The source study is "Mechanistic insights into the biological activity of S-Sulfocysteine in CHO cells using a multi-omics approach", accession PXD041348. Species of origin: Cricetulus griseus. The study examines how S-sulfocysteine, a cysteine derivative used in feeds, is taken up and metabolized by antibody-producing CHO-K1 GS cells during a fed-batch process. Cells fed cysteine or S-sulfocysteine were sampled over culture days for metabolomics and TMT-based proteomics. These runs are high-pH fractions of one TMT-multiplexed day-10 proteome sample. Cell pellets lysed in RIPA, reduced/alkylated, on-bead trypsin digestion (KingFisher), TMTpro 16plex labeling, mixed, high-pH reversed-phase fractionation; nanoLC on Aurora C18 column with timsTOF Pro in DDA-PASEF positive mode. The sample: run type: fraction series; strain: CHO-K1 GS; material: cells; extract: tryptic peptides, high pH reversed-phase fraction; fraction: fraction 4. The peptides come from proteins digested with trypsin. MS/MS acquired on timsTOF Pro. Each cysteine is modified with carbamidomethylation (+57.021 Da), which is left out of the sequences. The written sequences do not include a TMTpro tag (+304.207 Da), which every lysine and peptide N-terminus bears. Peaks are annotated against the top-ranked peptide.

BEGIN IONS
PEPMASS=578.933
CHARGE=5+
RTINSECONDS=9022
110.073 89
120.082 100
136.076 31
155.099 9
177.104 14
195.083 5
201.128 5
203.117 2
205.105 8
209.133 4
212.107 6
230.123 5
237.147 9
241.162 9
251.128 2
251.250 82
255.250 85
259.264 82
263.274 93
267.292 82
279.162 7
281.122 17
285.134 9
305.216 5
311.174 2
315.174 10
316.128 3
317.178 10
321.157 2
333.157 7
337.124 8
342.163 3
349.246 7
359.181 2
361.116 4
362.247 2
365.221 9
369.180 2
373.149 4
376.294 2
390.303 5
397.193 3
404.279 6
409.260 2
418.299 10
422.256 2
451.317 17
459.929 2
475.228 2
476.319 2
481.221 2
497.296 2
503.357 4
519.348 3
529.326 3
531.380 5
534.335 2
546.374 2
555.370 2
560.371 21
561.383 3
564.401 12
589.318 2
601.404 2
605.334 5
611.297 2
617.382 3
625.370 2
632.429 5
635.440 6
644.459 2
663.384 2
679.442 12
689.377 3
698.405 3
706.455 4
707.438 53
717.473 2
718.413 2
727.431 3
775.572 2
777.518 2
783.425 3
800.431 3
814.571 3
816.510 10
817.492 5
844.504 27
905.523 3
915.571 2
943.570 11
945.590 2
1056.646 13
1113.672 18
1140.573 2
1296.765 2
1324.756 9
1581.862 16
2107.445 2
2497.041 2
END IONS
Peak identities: y1 +K at 451.32; y2 +L at 564.40; y3 +A at 635.44; y5 +AA at 777.52; b1 +V at 404.28; b2 +V at 503.36; b3 +G at 560.37; b4 +F at 707.44; b5 +H at 844.50; b6 +V at 943.57; b7 +L at 1056.65; b8 +G at 1113.67; b10 +PN at 1324.76; b11++ +A at 698.41; b13 +GE at 1581.86; b12-NH3++ at 718.41; a1 at 376.29; a4 at 679.44; a6 at 915.57; a10 at 1296.77; int(QGF) at 333.16; imm. H at 110.07; imm. F at 120.08; tag ion at 305.22
Likeliest peptide: VVGFHVLGPNAGEVTQGFAAALK
Assignment confidence: 99%
Backbone bonds with an ion: 15 of 22 | Neutral mass: 2889.629 Da | Order not shown by the fragments: P9-N10, G12-E13, V14-F18